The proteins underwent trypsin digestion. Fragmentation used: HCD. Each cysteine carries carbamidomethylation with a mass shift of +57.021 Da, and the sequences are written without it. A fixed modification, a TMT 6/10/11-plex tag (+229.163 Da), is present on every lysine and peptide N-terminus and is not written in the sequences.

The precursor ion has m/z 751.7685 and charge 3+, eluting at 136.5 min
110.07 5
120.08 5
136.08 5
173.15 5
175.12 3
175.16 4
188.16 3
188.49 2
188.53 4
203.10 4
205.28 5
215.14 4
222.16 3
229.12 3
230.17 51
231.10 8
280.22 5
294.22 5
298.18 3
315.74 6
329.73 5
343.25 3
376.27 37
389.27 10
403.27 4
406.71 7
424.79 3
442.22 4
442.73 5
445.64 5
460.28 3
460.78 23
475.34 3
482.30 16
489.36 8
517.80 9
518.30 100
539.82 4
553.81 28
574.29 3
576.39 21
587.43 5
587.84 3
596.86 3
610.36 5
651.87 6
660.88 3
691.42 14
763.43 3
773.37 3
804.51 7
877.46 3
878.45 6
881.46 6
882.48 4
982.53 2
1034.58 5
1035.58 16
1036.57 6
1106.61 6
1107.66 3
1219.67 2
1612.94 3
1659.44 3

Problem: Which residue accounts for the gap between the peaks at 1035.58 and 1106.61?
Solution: The residue mass of alanine (A) is 71.04, which matches the gap of 71.03.

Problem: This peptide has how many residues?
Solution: 14 amino acid residues.

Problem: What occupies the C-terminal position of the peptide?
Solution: Lysine (K).

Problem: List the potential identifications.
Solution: KAFDDAITELDSIK (0.99)

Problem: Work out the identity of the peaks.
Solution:
376.27,y1
489.36,y2
576.39,y3
691.42,y4
804.51,y5
1034.58,y7
517.80,y7^2
587.43,b1
294.22,b1^2
329.73,b2^2
403.27,b3^2
460.78,b4^2
1035.58,b5
518.30,b5^2
1106.61,b6
553.81,b6^2
610.36,b7^2
660.88,b8^2
651.87,b8-H2O^2
203.10,internal TE-CO
215.14,internal IT
229.12,internal LD
231.10,internal TE
120.08,Imm-F
230.17,cleaved tag
1036.57,b5+i